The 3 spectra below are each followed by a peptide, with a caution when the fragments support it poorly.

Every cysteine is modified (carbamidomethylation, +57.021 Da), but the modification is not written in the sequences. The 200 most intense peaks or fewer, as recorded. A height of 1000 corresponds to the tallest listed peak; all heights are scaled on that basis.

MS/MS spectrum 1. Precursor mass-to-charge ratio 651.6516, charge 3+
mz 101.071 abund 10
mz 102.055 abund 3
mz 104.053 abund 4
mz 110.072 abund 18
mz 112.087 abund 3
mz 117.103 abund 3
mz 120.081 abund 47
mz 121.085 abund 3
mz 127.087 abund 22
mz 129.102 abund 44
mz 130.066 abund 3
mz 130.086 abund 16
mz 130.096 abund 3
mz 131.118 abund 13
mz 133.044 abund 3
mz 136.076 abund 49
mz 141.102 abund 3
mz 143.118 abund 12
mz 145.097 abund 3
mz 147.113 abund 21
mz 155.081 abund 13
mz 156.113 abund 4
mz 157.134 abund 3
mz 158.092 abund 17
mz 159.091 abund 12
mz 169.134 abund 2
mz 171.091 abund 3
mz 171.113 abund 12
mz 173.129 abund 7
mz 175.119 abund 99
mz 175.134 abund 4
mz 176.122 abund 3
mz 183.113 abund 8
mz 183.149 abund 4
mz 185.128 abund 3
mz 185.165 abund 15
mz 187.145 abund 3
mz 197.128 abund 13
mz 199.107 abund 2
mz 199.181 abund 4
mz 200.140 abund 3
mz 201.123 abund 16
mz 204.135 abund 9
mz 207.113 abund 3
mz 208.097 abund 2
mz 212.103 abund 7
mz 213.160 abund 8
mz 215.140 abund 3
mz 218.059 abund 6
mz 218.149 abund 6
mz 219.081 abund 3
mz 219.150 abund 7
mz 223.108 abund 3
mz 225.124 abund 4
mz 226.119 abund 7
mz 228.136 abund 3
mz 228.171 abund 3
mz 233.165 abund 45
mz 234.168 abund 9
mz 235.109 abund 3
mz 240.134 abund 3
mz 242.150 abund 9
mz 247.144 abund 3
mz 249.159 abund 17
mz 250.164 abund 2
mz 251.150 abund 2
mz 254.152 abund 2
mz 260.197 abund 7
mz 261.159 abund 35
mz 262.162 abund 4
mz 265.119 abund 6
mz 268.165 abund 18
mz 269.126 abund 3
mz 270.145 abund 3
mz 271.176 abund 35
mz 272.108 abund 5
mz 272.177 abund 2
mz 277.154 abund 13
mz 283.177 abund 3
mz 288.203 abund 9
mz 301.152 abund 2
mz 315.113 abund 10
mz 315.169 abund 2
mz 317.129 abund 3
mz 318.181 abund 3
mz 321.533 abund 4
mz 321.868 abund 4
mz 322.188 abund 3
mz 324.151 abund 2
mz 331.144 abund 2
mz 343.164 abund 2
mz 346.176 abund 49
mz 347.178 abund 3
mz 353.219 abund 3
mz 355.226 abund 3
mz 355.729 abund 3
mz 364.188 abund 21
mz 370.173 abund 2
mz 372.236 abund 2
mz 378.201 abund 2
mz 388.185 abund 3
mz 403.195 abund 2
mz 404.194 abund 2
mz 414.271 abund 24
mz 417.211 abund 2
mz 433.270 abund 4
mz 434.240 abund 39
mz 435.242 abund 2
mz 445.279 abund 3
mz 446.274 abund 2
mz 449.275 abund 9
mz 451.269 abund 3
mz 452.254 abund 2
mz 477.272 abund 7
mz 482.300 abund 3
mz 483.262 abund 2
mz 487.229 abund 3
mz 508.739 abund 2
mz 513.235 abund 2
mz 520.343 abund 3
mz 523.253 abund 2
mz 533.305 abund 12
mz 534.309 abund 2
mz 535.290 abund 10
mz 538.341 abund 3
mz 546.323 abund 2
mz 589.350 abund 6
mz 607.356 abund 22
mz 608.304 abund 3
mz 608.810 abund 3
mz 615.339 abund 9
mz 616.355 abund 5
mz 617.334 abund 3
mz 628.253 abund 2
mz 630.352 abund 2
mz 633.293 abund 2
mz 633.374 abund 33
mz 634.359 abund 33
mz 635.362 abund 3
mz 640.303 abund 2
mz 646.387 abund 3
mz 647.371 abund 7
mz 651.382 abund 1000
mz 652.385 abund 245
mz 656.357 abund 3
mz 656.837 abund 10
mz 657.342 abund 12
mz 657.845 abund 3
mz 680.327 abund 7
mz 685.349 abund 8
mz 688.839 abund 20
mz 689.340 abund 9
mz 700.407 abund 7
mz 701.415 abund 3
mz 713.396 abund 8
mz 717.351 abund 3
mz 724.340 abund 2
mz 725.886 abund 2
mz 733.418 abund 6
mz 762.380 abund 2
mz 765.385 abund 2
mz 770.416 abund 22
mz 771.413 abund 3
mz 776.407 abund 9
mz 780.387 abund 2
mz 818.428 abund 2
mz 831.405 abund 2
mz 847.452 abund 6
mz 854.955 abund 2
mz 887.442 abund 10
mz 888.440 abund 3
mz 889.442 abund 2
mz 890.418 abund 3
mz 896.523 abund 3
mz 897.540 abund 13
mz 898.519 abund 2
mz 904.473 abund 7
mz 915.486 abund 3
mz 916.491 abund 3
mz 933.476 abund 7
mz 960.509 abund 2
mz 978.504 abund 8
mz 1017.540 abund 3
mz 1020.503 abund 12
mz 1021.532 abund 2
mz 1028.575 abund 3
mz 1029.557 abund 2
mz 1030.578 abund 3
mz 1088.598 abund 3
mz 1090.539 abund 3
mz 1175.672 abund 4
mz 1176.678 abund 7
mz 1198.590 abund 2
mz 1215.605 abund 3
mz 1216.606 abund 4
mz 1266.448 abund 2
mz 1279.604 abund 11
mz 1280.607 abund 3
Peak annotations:
147.113 → y1
446.274 → y4
533.305 → y5
646.387 → y6
733.418 → y7
847.452 → y8
978.504 → y9
1279.604 → y12
640.303 → y12^2+
688.839 → y13^2+
717.351 → y14^2+
261.159 → b2
129.102 → y1-H2O
130.086 → y1-NH3
960.509 → y9-H2O
656.837 → y13-CH4SO^2+
680.327 → y13-NH3^2+
685.349 → y14-CH4SO^2+
233.165 → a2
104.053 → imm M
120.081 → imm F
133.044 → imm C(cam)
121.085 → imm F M+1
234.168 → a2 M+1
262.162 → b2 M+1
534.309 → y5 M+1
657.342 → y13-CH4SO^2+ M+1
657.845 → y13-CH4SO^2+ M+2
689.340 → y13^2+ M+1
1280.607 → y12 M+1
Top candidate: IFVCGPPGM(ox)MNSISGNKK
Probability: 85%
Other contenders: none in contention
Formula: C83H137N23O25S3; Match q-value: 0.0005; Taxon: Neurospora crassa; Order not fixed by the main ion series: I1-F2, V3-C4, P7-M9, G15-K17

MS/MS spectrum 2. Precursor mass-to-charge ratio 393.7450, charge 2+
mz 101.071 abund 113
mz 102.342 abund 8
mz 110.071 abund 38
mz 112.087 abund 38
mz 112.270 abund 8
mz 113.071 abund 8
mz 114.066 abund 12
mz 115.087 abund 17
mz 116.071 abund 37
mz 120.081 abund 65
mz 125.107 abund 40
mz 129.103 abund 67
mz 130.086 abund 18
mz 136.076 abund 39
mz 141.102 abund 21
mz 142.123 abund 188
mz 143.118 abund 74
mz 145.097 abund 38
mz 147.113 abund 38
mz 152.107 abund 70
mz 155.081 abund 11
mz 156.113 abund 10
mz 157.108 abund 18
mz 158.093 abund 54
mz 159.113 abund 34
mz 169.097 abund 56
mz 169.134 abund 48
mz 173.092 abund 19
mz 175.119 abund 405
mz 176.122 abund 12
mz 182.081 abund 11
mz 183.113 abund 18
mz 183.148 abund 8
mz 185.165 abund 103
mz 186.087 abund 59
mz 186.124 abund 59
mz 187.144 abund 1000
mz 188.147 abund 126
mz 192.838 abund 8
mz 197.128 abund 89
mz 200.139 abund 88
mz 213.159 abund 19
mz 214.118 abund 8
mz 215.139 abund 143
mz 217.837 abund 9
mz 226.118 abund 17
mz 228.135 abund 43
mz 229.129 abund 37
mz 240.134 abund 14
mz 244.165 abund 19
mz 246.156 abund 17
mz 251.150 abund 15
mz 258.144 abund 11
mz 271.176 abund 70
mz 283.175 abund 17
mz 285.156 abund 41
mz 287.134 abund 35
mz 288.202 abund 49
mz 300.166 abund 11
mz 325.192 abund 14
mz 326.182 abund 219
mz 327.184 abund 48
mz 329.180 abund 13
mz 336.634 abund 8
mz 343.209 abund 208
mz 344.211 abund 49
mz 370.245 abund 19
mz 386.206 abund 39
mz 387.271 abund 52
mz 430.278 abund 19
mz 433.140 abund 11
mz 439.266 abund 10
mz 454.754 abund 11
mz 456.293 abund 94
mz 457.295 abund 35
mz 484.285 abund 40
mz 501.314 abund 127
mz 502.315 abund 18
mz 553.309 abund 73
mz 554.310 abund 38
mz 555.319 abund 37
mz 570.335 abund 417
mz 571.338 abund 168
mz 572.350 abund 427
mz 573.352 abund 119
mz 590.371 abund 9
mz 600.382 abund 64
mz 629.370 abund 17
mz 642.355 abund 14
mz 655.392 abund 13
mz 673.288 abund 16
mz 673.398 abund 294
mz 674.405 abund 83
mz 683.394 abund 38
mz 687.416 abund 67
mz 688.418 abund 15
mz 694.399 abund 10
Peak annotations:
175.119 → y1
288.202 → y2
387.271 → y3
501.314 → y4
572.350 → y5
673.398 → y6
215.139 → b2
157.108 → y1-H2O
158.093 → y1-NH3
271.176 → y2-NH3
370.245 → y3-NH3
484.285 → y4-NH3
655.392 → y6-H2O
197.128 → b2-H2O
187.144 → a2
145.097 → internal-TA-CO
155.081 → internal-TA-H2O
173.092 → internal-TA
185.165 → internal-VL-CO
186.087 → internal-AN
186.124 → internal-NV-CO
213.159 → internal-VL
214.118 → internal-NV
285.156 → internal-ANV
287.134 → internal-TAN
386.206 → internal-TANV
112.087 → imm R-NH3
176.122 → y1 M+1
188.147 → a2 M+1
502.315 → y4 M+1
573.352 → y5 M+1
674.405 → y6 M+1
Top candidate: LTANVLR
Probability: 99%
Other contenders: none in contention
Formula: C34H63N11O10; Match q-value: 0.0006; Taxon: Neurospora crassa; Order not fixed by the main ion series: none

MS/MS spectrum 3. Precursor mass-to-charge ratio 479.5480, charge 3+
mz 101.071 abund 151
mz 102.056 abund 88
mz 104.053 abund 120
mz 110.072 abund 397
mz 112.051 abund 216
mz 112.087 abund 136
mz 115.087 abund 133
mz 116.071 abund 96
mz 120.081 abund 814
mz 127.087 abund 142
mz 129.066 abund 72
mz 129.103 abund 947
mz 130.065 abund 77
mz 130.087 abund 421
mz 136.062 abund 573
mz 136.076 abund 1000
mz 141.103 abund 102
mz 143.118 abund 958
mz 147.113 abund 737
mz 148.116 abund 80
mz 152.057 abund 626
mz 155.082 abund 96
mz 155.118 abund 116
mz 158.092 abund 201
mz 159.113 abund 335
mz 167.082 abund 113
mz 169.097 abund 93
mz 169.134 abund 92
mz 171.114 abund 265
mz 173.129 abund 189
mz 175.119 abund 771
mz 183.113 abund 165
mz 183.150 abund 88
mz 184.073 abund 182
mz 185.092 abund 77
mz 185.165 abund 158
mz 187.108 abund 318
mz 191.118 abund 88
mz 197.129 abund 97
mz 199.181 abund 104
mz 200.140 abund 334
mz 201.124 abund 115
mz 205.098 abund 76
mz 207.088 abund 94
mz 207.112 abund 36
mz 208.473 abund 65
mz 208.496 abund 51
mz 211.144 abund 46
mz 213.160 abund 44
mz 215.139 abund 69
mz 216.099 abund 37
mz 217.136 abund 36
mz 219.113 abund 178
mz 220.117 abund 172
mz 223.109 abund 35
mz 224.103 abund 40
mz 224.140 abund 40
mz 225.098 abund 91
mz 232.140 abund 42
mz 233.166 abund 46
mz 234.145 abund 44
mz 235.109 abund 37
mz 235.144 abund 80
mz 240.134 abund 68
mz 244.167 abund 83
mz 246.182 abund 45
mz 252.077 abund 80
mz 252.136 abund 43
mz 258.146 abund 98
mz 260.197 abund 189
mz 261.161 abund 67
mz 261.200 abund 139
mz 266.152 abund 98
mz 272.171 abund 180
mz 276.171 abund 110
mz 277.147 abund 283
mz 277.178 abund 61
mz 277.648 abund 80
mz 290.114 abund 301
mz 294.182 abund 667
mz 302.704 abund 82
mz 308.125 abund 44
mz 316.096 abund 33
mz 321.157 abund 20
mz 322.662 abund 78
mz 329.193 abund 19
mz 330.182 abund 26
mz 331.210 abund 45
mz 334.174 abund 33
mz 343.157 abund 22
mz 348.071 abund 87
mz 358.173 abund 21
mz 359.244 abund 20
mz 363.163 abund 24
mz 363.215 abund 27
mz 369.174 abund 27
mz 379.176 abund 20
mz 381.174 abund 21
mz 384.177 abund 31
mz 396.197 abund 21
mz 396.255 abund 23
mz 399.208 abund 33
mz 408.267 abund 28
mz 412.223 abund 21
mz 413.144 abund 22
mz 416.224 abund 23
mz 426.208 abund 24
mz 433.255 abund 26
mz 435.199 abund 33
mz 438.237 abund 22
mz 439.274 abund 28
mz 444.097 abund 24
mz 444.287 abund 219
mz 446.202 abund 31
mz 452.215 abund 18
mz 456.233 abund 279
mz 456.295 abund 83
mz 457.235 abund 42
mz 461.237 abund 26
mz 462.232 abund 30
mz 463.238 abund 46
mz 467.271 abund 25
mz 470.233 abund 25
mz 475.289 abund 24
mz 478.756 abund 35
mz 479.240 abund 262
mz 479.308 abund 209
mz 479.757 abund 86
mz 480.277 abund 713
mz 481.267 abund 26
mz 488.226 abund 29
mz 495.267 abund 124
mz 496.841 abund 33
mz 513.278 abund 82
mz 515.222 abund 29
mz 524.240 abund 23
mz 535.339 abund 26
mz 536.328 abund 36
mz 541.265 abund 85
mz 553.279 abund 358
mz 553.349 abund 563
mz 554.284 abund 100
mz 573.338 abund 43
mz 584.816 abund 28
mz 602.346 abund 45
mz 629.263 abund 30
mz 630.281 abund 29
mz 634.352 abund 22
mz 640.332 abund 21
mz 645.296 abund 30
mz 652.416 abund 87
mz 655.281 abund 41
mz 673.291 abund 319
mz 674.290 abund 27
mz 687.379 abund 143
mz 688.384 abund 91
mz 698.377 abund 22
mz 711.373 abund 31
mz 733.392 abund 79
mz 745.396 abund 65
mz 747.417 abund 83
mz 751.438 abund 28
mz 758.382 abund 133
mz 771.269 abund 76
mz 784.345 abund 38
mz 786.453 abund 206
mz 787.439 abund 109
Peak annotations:
175.119 → y1
399.208 → y3
456.233 → y4
553.279 → y5
277.147 → y5^2+
446.202 → b4
771.269 → b7
158.092 → y1-NH3
515.222 → b5-H3PO4
673.291 → b7-H3PO4
110.072 → imm H
112.087 → imm R-NH3
277.648 → y5^2+ M+1
457.235 → y4 M+1
554.284 → y5 M+1
674.290 → b7-H3PO4 M+1
Top candidate: SRSDS(ph)TGLPGSHR
Probability: 30%
Other contenders: S(ph)RSDSTGLPGSHR 25%; SRSDST(ph)GLPGSHR 20%; SRS(ph)DSTGLPGSHR 10%
Too few site-determining ions to place the modification firmly.
Taxon: Neurospora crassa

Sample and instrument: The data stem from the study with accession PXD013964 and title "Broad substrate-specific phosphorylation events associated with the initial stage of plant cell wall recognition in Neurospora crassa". Derived from Neurospora crassa. The digesting enzyme was trypsin. Mass spectrometer used: Q Exactive.